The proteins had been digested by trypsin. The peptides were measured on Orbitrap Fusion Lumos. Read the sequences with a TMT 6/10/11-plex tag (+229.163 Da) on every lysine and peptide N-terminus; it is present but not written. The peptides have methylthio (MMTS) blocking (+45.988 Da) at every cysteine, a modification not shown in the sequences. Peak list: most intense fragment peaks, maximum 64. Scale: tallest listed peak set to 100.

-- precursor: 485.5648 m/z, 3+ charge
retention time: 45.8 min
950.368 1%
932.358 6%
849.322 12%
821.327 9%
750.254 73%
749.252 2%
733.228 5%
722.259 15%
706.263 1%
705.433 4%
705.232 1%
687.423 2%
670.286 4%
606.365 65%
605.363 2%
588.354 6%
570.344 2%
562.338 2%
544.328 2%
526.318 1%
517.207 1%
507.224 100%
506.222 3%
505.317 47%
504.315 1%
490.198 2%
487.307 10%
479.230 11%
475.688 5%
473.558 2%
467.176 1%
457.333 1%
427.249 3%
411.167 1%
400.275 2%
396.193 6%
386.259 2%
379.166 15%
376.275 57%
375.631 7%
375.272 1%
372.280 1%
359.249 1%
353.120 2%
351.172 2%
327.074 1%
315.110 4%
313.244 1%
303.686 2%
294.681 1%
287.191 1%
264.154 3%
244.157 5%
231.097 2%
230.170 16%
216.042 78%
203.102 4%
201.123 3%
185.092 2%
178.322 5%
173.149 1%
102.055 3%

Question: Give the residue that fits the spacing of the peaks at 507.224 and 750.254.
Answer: The gap amounts to 243.030; the matching residue is tyrosine (Y) with phosphorylation at residue mass 243.030.

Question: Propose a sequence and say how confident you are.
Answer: CQY(ph)VTEK, near certain

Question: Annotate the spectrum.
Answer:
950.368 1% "b5"
932.358 6% "b5-H2O"
849.322 12% "b4"
821.327 9% "a4"
750.254 73% "b3"
749.252 2% "unassigned"
733.228 5% "b3-NH3"
722.259 15% "a3"
706.263 1% "unassigned"
705.433 4% "y4"
705.232 1% "unassigned"
687.423 2% "y4-H2O"
670.286 4% "unassigned"
606.365 65% "y3"
605.363 2% "unassigned"
588.354 6% "y3-H2O"
570.344 2% "unassigned"
562.338 2% "unassigned"
544.328 2% "unassigned"
526.318 1% "unassigned"
517.207 1% "unassigned"
507.224 100% "b2"
506.222 3% "unassigned"
505.317 47% "y2"
504.315 1% "unassigned"
490.198 2% "b2-NH3"
487.307 10% "y2-H2O"
479.230 11% "a2"
475.688 5% "unassigned"
473.558 2% "unassigned"
467.176 1% "unassigned"
457.333 1% "unassigned"
427.249 3% "unassigned"
411.167 1% "unassigned"
400.275 2% "unassigned"
396.193 6% "unassigned"
386.259 2% "unassigned"
379.166 15% "b1"
376.275 57% "y1"
375.631 7% "unassigned"
375.272 1% "unassigned"
372.280 1% "unassigned"
359.249 1% "y1-NH3"
353.120 2% "unassigned"
351.172 2% "a1"
327.074 1% "unassigned"
315.110 4% "unassigned"
313.244 1% "unassigned"
303.686 2% "y3++"
294.681 1% "y3-H2O++"
287.191 1% "unassigned"
264.154 3% "unassigned"
244.157 5% "y2-H2O++"
231.097 2% "int TE"
230.170 16% "tag ion"
216.042 78% "Y(ph) immonium"
203.102 4% "int TE-CO"
201.123 3% "int VT"
185.092 2% "unassigned"
178.322 5% "unassigned"
173.149 1% "unassigned"
102.055 3% "E immonium"

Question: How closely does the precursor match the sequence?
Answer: That is an error of -1.8 ppm, since the calculated m/z is 485.5657.

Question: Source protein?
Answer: Fructose-bisphosphate aldolase C (Aldoc, P05063), residues 202 to 208 (shared; other genes: 3).

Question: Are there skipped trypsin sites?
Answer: The peptide contains none.